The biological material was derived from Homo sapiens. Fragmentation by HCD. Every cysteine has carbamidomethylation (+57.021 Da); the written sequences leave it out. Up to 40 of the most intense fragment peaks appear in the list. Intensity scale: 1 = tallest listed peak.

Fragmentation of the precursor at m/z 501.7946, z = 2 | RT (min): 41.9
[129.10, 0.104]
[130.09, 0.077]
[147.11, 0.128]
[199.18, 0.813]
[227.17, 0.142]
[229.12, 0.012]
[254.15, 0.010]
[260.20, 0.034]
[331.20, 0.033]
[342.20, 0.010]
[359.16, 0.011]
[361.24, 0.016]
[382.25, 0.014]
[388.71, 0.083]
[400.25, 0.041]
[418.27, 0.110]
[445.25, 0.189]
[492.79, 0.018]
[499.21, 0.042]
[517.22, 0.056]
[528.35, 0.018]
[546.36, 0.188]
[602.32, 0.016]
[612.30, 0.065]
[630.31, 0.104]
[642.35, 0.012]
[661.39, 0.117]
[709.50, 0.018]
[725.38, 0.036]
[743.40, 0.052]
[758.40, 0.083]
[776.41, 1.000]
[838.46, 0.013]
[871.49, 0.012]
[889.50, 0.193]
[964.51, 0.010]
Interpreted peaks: 147.11 [y1 +K], 260.20 [y2 +I], 361.24 [y3 +T], 418.27 [y4 +G], 546.36 [y5 +K], 661.39 [y6 +D], 331.20 [y6(2+)], 776.41 [y7 +D], 388.71 [y7(2+)], 889.50 [y8 +I], 445.25 [y8(2+)], 227.17 [b2 +LI], 342.20 [b3 +D], 642.35 [b6 +DKG], 743.40 [b7 +T], 129.10 [y1-H2O], 130.09 [y1-NH3], 400.25 [y4-H2O], 528.35 [y5-H2O], 758.40 [y7-H2O], 871.49 [y8-H2O], 725.38 [b7-H2O], 838.46 [b8-H2O], 199.18 [a2], 492.79 [precursor-H2O(2+)], 229.12 [int ID]
Best candidate: LIDDKGTIK, 99%
PTMs: none
Formula: C44H79N11O15
Calculated mass: 1001.5757 Da
Precursor error: -1.1 ppm
Cleavages seen: 8 of 8
Protein match: Cyclin-dependent kinase 1 (CDK1, P06493)
Location: 135-143
Neutral mass: 1001.575 Da
Order not shown by the fragments: none